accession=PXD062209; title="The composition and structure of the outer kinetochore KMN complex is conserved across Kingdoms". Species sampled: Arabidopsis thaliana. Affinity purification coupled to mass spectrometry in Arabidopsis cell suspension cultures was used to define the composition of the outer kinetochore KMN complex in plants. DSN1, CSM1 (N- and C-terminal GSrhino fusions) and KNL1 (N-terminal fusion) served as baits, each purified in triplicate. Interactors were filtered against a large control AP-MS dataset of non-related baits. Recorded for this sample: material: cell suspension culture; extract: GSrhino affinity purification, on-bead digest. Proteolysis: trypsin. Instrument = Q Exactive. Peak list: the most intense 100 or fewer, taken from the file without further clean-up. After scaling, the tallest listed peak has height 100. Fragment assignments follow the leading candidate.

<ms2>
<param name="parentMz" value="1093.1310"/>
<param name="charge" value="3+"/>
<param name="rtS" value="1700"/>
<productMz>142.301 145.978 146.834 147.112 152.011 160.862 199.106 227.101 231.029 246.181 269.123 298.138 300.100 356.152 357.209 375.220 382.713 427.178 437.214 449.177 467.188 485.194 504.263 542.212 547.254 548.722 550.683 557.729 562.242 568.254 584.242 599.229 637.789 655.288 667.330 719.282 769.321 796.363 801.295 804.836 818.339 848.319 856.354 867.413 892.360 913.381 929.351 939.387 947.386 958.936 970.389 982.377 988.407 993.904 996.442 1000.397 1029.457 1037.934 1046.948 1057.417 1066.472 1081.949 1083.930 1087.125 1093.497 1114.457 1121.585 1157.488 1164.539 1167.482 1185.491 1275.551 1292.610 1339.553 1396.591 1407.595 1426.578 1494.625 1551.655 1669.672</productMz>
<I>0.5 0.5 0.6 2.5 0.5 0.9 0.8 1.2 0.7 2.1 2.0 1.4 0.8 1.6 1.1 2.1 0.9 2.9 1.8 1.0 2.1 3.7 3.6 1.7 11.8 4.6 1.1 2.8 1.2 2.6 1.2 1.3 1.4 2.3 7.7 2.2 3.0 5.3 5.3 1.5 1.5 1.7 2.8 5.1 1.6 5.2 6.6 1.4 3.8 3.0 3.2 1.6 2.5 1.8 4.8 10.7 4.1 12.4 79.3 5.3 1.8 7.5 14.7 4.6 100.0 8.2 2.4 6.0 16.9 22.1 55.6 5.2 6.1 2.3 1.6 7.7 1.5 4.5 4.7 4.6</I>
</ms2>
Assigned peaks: [(147.112, "y1"), (199.106, "int(PE-CO)"), (227.101, "int(PE)"), (246.181, "y2"), (269.123, "int(PGGG)"), (298.138, "int(APE)"), (356.152, "int(PGGGS)"), (357.209, "y3-H2O"), (375.220, "y3"), (427.178, "int(PEAE)"), (437.214, "b4"), (485.194, "int(PGGGSE)"), (504.263, "y4"), (547.254, "y9^2+"), (548.722, "b13-H2O^2+"), (557.729, "b13^2+"), (568.254, "b5"), (584.242, "b14-H2O^2+"), (637.789, "y11-H2O^2+"), (655.288, "b6"), (667.330, "y5"), (719.282, "int(PEAEYE)"), (769.321, "b8"), (796.363, "y6"), (804.836, "y15^2+"), (856.354, "b9"), (867.413, "y7"), (892.360, "b22^2+"), (913.381, "b10"), (970.389, "b11"), (996.442, "y8"), (1037.934, "y21-H2O^2+"), (1046.948, "y21^2+"), (1057.417, "b25^2+"), (1083.930, "b26-H2O^2+"), (1087.125, "p-H2O^3+"), (1114.457, "b13"), (1157.488, "a14"), (1164.539, "y10"), (1167.482, "b14-H2O"), (1185.491, "b14"), (1275.551, "y11-NH3"), (1292.610, "y11"), (1339.553, "b16"), (1396.591, "b17"), (1407.595, "y12"), (1494.625, "y13"), (1551.655, "y14"), (1669.672, "b20")]
First choice: IGEHMSGGSGGGSAPGGGSEGGSDQAPEAEYEEVK (99%)
Modified residues: none | Elemental formula: C132H201N39O57S | Calculated mass: 3276.3749 Da | Bonds covered: 26 of 34 | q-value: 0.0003 | Order taken from the database: I1-H4, G12-S13, P15-G16, G18-E20